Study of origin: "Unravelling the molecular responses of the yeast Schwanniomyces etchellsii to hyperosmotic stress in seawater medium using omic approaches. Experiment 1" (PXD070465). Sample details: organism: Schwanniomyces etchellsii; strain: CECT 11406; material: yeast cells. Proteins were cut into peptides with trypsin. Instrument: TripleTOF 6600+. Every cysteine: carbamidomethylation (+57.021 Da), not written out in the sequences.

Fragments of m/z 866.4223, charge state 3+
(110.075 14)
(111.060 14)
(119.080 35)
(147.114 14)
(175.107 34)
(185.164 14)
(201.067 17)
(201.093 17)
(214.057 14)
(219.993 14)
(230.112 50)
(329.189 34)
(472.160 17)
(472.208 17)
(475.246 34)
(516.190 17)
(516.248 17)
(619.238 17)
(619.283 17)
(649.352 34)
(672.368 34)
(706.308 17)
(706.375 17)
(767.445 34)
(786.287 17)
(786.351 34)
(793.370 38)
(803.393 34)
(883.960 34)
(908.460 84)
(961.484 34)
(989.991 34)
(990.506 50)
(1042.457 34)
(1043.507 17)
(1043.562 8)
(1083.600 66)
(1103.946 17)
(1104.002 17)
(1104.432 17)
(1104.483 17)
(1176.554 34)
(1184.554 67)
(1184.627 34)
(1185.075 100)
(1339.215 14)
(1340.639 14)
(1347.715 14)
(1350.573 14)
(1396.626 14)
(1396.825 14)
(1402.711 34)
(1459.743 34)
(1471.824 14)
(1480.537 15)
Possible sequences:
  TQGANFYADNLSIELHGDEYVLK (prob. 90%)
Mods: none; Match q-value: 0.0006
Assigned peaks: 147.114 is y1; 230.112 is b2; 472.208 is b5; 619.283 is b6; 649.352 is y11-H2O(2+); 908.460 is y16(2+); 989.991 is y17(2+); 1184.554 is y21(2+); 1402.711 is y12